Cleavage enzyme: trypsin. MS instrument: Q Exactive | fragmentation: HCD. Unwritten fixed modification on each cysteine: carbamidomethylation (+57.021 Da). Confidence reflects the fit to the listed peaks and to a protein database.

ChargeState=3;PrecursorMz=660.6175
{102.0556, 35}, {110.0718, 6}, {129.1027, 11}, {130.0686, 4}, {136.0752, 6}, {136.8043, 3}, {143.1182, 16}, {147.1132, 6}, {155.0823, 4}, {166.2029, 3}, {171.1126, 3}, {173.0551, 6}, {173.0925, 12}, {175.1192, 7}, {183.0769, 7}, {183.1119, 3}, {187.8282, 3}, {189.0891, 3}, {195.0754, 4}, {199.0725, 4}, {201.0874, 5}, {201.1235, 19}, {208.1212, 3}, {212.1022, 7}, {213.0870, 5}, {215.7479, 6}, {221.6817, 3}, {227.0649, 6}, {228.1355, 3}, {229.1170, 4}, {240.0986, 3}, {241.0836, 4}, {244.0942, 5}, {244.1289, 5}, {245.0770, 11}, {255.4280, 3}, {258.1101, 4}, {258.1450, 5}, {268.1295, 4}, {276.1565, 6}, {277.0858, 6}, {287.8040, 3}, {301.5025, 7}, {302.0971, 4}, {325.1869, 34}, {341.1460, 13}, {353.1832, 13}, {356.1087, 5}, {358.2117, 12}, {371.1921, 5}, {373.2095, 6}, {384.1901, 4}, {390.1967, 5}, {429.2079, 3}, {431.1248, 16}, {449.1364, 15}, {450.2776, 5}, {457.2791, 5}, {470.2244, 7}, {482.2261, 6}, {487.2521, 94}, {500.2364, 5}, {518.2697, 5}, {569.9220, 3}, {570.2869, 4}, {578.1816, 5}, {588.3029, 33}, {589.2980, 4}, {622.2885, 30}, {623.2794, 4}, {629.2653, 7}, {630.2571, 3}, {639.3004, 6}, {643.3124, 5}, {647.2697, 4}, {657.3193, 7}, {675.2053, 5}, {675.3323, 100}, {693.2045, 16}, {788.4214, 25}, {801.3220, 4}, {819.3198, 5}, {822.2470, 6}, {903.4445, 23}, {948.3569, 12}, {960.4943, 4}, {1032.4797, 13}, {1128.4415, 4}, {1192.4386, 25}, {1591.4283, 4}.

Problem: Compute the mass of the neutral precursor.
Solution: 1978.831 Da; that is (m/z − 1.00728) times 3.

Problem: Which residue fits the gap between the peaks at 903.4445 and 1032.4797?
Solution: The interval measures 129.0352 and matches glutamate (E), residue mass 129.0426.

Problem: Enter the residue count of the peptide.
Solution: 18 residues long.

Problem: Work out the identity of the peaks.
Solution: 675.3323 = y6, 487.2521 = y4, 102.0556 = a1, 588.3029 = y5, 1192.4386 = b11, 788.4214 = y7, 903.4445 = y8, 201.1235 = internal LS, 143.1182 = internal GI-28, 449.1364 = internal EM[Oxidation]GD, 1032.4797 = y9, 341.1460 = internal PNE, 353.1832 = b4-18, 173.0925 = a2, 948.3569 = b9, 129.1027 = y1-18, 245.0770 = internal DE, 470.2244 = y4-17, 212.1022 = internal PN, 629.2653 = b6-18, 657.3193 = y6-18, 183.0769 = b2-18, 227.0649 = internal DE-18, 277.0858 = internal EM[Oxidation], 147.1132 = y1, 482.2261 = b5-18, 276.1565 = y2, 173.0551 = internal GD, 244.1289 = y4^2+, 819.3198 = b8, 390.1967 = y3, 258.1450 = y2-18, 201.0874 = b2, 244.0942 = internal NE, 371.1921 = b4, 500.2364 = b5, 801.3220 = b8-18, 258.1101 = b3, 647.2697 = b6, 302.0971 = internal GDE, 229.1170 = internal DL, 1128.4415 = b11-64, 130.0686 = y2-17^2+, 570.2869 = y5-18, 171.1126 = internal GI, 183.1119 = internal LS-18, 630.2571 = y11-17^2+, 240.0986 = b3-18, 189.0891 = internal ST

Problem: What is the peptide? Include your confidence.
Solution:
1. EAGIEM[Oxidation]GDEEDLSTPNEK, probability 0.99

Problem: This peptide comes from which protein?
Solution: Aspartate--tRNA ligase, cytoplasmic (DARS1, Q3SYZ4, Bos taurus), residues 357 to 374; the same sequence is also encoded elsewhere (other genes: 17).

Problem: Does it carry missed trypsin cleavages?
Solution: No.